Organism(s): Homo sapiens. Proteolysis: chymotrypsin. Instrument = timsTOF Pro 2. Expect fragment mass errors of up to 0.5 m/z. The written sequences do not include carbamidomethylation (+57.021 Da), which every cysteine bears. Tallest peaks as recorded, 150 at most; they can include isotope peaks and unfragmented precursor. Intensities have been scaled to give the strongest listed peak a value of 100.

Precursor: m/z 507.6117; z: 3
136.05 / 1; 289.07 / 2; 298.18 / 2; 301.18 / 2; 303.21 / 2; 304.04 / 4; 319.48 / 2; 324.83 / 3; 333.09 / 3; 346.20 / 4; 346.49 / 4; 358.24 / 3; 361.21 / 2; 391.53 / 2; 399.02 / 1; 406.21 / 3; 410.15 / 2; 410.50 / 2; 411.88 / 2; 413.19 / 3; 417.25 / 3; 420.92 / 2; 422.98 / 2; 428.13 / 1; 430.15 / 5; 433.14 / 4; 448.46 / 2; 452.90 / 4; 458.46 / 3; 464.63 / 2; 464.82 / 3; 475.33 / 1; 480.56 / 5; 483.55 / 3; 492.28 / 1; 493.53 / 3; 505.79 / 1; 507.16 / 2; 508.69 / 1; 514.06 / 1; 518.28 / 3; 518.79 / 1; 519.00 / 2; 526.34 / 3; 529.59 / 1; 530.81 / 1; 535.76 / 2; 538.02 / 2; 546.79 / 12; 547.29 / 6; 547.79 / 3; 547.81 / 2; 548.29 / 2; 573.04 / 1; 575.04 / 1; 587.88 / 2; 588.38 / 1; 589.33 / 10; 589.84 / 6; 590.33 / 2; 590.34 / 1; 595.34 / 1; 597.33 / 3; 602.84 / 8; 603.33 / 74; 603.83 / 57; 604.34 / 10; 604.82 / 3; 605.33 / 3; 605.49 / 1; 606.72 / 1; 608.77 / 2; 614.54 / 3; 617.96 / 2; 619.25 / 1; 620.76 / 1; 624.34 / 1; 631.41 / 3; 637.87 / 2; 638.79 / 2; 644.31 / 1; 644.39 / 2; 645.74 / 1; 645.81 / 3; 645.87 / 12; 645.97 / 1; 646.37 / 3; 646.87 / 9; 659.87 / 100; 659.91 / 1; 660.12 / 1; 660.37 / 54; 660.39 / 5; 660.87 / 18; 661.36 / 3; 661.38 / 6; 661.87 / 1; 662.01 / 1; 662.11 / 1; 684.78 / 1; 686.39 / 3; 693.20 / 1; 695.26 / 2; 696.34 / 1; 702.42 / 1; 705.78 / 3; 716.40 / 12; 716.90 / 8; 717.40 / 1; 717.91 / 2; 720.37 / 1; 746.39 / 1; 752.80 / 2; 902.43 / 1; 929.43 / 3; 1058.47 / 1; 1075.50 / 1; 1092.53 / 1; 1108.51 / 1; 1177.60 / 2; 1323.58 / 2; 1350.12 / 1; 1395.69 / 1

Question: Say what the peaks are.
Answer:
| m/z | ion |
|---|---|
| 417.25 | b6^2 |
| 518.28 | b8^2 +MA |
| 546.79 | b9^2 +G |
| 603.33 | b10^2 +I |
| 659.87 | b11^2 +I |
| 716.40 | b12^2 +I |

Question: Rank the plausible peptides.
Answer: RYREDLMAGIIIA, probability 0.99

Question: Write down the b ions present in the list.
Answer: b6, b8, b9, b10, b11 and b12.

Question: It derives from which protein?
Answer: Proteasome subunit beta type-6 (PSMB6, P28072), residues 123 to 135.

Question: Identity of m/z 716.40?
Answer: The peak at m/z 716.40 belongs to b12^2, i.e. the first 12 residues (RYREDLMAGIII), charge 2+.

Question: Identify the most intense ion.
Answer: The ion b11^2 accounts for m/z 659.87: the first 11 residues (RYREDLMAGII), charge 2+.